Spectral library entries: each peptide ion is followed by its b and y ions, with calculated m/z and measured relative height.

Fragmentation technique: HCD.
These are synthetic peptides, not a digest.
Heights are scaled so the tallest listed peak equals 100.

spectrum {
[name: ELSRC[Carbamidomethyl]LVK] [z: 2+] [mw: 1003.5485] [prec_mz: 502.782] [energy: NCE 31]
• 147.113[93] "y1"
• 243.134[7] "b2"
• 246.181[31] "y2"
• 323.652[5] "b5^2+"
• 359.265[3] "y3"
• 380.195[15] "b6^2+"
• 381.718[7] "y6^2+"
• 438.260[26] "y7^2+"
• 486.267[6] "b4"
• 519.296[6] "y4"
• 646.298[26] "b5"
• 675.397[3] "y5"
• 759.382[82] "b6"
• 762.429[39] "y6"
• 858.450[100] "b7"
• 875.513[7] "y7"
}

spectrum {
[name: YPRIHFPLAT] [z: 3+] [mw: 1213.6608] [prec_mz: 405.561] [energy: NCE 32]
• 120.066[88] "y1"
• 191.103[10] "y2"
• 261.123[2] "b2"
• 334.187[46] "b5^2+"
• 407.722[62] "b6^2+"
• 417.224[5] "b3"
• 456.248[36] "b7^2+"
• 512.790[9] "b8^2+"
• 530.309[9] "b4"
• 667.367[100] "b5"
• 814.436[78] "b6"
• 1024.573[2] "b8"
}

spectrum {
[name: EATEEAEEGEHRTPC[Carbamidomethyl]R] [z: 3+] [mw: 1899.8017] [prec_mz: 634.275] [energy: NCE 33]
• 201.087[14] "b2"
• 413.709[10] "y6^2+"
• 506.741[25] "y8^2+"
• 571.262[15] "y9^2+"
• 635.783[41] "y10^2+"
• 671.302[100] "y11^2+"
• 735.823[92] "y12^2+"
• 800.344[54] "y13^2+"
• 850.868[62] "y14^2+"
• 886.387[11] "y15^2+"
}

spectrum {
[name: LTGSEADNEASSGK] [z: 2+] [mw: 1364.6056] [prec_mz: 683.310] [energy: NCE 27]
• 147.113[4] "y1"
• 204.134[10] "y2"
• 215.139[69] "b2"
• 272.160[3] "b3"
• 291.166[15] "y3"
• 359.193[12] "b4"
• 378.198[25] "y4"
• 449.235[20] "y5"
• 488.235[13] "b5"
• 504.217[4] "y10^2+"
• 547.733[6] "y11^2+"
• 559.272[7] "b6"
• 576.244[26] "y12^2+"
• 578.278[7] "y6"
• 626.768[60] "y13^2+"
• 674.299[81] "b7"
• 692.321[21] "y7"
• 807.348[43] "y8"
• 878.385[63] "y9"
• 917.385[3] "b9"
• 988.422[3] "b10"
• 1007.428[29] "y10"
• 1075.454[1] "b11"
• 1094.460[19] "y11"
• 1151.481[100] "y12"
• 1162.486[2] "b12"
• 1252.529[13] "y13"
}

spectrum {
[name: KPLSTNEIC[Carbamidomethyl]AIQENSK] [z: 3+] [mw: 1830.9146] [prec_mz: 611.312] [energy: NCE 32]
• 147.113[4] "y1"
• 226.155[3] "b2"
• 234.145[7] "y2"
• 303.148[1] "y5^2+"
• 321.184[2] "b6^2+"
• 339.239[8] "b3"
• 348.188[16] "y3"
• 359.690[4] "y6^2+"
• 385.706[11] "b7^2+"
• 426.271[3] "b4"
• 442.248[2] "b8^2+"
• 475.224[9] "y8^2+"
• 477.230[24] "y4"
• 522.263[4] "b9^2+"
• 527.319[5] "b5"
• 531.766[1] "y9^2+"
• 557.782[1] "b10^2+"
• 605.289[43] "y5"
• 614.324[2] "b11^2+"
• 641.362[18] "b6"
• 718.373[41] "y6"
• 770.404[100] "b7"
• 789.410[44] "y7"
• 883.488[28] "b8"
• 949.441[68] "y8"
• 1043.519[5] "b9"
• 1062.525[3] "y9"
• 1114.556[13] "b10"
• 1227.640[3] "b11"
}

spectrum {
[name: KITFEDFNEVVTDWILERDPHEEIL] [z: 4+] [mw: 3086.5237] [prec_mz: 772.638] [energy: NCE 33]
• 132.102[21] "y1"
• 242.186[17] "b2"
• 245.186[15] "y2"
• 310.176[2] "b5^2+"
• 343.234[24] "b3"
• 374.229[2] "y3"
• 490.302[15] "b4"
• 498.245[10] "b8^2+"
• 503.271[2] "y4"
• 562.767[41] "b9^2+"
• 589.297[7] "y14^3+"
• 619.345[25] "b5"
• 625.822[6] "y10^2+"
• 640.330[10] "y5"
• 682.364[15] "y11^2+"
• 734.372[75] "b6"
• 736.371[5] "y18^3+"
• 737.383[100] "y6"
• 775.404[21] "y12^2+"
• 832.918[15] "y13^2+"
• 881.440[40] "b7"
• 883.441[56] "y14^2+"
• 932.976[64] "y15^2+"
• 982.510[24] "y16^2+"
• 995.483[40] "b8"
• 1008.511[10] "y8"
• 1047.031[8] "y17^2+"
• 1124.526[64] "b9"
• 1137.553[13] "y9"
• 1176.081[4] "b19^2+"
• 1223.594[14] "b10"
• 1250.638[19] "y10"
• 1363.722[7] "y11"
}

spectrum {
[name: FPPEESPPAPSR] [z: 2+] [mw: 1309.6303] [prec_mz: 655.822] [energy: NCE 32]
• 175.119[2] "y1"
• 245.128[16] "b2"
• 312.677[2] "y6^2+"
• 342.181[2] "b3"
• 359.204[3] "y3"
• 430.241[1] "y4"
• 471.224[1] "b4"
• 527.294[4] "y5"
• 533.762[15] "y10^2+"
• 582.288[97] "y11^2+"
• 600.266[1] "b5"
• 624.346[20] "y6"
• 687.298[1] "b6"
• 711.378[13] "y7"
• 840.421[11] "y8"
• 952.441[1] "b9"
• 969.464[8] "y9"
• 1049.494[1] "b10"
• 1066.516[100] "y10"
• 1163.569[1] "y11"
}

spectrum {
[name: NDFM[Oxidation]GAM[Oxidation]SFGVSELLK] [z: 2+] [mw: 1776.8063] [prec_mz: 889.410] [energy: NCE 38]
• 147.113[46] "y1"
• 230.077[98] "b2"
• 260.197[49] "y2"
• 373.281[33] "y3"
• 377.146[100] "b3"
• 502.324[19] "y4"
• 524.181[5] "b4"
• 581.202[3] "b5"
• 589.356[56] "y5"
• 652.240[4] "b6"
• 688.424[11] "y6"
• 745.445[41] "y7"
• 892.514[19] "y8"
• 979.546[27] "y9"
• 1090.397[3] "b10"
• 1126.581[7] "y10"
• 1254.640[5] "y12"
}

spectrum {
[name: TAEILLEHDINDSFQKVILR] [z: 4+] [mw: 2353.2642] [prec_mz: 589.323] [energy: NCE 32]
• 173.092[100] "b2"
• 175.119[27] "y1"
• 288.203[13] "y2"
• 302.135[36] "b3"
• 314.729[6] "y5^2+"
• 401.287[25] "y3"
• 415.219[6] "b4"
• 452.292[8] "y7^2+"
• 483.268[10] "y12^3+"
• 495.808[43] "y8^2+"
• 500.355[37] "y4"
• 528.303[5] "b5"
• 528.955[22] "y13^3+"
• 553.322[4] "y9^2+"
• 568.303[10] "b10^2+"
• 571.969[9] "y14^3+"
• 609.664[39] "y15^3+"
• 610.343[34] "y10^2+"
• 628.450[29] "y5"
• 647.358[70] "y16^3+"
• 666.885[10] "y11^2+"
• 685.053[45] "y17^3+"
• 724.399[34] "y12^2+"
• 728.067[68] "y18^3+"
• 751.746[32] "y19^3+"
• 756.509[16] "y6"
• 792.928[47] "y13^2+"
• 857.450[31] "y14^2+"
• 903.577[6] "y7"
• 913.992[27] "y15^2+"
• 970.534[21] "y16^2+"
• 990.609[6] "y8"
• 1219.679[7] "y10"
}

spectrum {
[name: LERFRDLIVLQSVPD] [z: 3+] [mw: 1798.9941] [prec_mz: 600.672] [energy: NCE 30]
• 134.045[2] "y1"
• 231.098[100] "y2"
• 330.166[1] "y3"
• 409.219[3] "b6^2+"
• 465.761[1] "b7^2+"
• 522.303[1] "b8^2+"
• 571.838[7] "b9^2+"
• 628.380[9] "b10^2+"
• 692.409[13] "b11^2+"
• 735.925[54] "b12^2+"
• 785.459[44] "b13^2+"
• 817.432[2] "b6"
}